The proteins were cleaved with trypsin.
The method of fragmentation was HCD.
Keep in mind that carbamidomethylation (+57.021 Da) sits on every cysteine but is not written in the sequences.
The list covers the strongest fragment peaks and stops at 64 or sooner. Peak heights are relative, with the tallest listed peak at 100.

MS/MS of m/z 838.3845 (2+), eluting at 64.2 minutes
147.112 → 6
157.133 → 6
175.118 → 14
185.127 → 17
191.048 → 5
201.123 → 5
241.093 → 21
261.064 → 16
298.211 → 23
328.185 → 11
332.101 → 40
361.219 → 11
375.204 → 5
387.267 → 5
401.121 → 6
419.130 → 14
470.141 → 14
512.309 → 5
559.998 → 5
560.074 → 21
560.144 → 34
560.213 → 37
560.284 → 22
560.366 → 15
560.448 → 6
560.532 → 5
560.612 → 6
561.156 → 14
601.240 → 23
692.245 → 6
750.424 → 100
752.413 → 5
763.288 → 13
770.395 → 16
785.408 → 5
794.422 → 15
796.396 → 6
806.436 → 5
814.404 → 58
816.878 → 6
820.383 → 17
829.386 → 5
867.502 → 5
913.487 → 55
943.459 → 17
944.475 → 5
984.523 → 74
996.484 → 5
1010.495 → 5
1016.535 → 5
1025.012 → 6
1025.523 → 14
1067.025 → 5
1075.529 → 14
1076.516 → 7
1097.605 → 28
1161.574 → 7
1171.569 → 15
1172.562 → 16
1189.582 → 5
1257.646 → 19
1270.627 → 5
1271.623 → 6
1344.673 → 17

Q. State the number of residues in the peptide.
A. Residues: 14.

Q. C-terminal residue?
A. Arginine [R].

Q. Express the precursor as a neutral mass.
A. Neutral mass = 2 × (m/z − 1.00728) = 1674.754 Da.

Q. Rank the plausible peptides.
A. (+43.01)-GCASCIAYPHEVIR (99%)

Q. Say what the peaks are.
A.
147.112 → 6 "?"
157.133 → 6 "IA-CO internal"
175.118 → 14 "y_1"
185.127 → 17 "IA internal"
191.048 → 5 "?"
201.123 → 5 "?"
241.093 → 21 "?"
261.064 → 16 "b_2"
298.211 → 23 "?"
328.185 → 11 "?"
332.101 → 40 "b_3"
361.219 → 11 "?"
375.204 → 5 "?"
387.267 → 5 "y_3"
401.121 → 6 "b_4-H2O"
419.130 → 14 "b_4"
470.141 → 14 "?"
512.309 → 5 "?"
559.998 → 5 "?"
560.074 → 21 "?"
560.144 → 34 "?"
560.213 → 37 "?"
560.284 → 22 "?"
560.366 → 15 "?"
560.448 → 6 "?"
560.532 → 5 "?"
560.612 → 6 "?"
561.156 → 14 "b_5-H2O"
601.240 → 23 "?"
692.245 → 6 "b_6"
750.424 → 100 "y_6"
752.413 → 5 "?"
763.288 → 13 "b_7"
770.395 → 16 "?"
785.408 → 5 "?"
794.422 → 15 "?"
796.396 → 6 "?"
806.436 → 5 "?"
814.404 → 58 "?"
816.878 → 6 "?"
820.383 → 17 "?"
829.386 → 5 "parent-H2O++"
867.502 → 5 "?"
913.487 → 55 "y_7"
943.459 → 17 "?"
944.475 → 5 "?"
984.523 → 74 "y_8"
996.484 → 5 "?"
1010.495 → 5 "?"
1016.535 → 5 "?"
1025.012 → 6 "?"
1025.523 → 14 "?"
1067.025 → 5 "?"
1075.529 → 14 "?"
1076.516 → 7 "?"
1097.605 → 28 "y_9"
1161.574 → 7 "?"
1171.569 → 15 "?"
1172.562 → 16 "?"
1189.582 → 5 "?"
1257.646 → 19 "y_10"
1270.627 → 5 "?"
1271.623 → 6 "?"
1344.673 → 17 "y_11"

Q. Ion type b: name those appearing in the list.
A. b2, b3, b4, b6 and b7.

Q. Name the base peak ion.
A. m/z 750.424 represents y_6, namely the last 6 residues (PHEVIR), charge 1+.

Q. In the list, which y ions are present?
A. y1, y3, y6, y7, y8, y9, y10 and y11.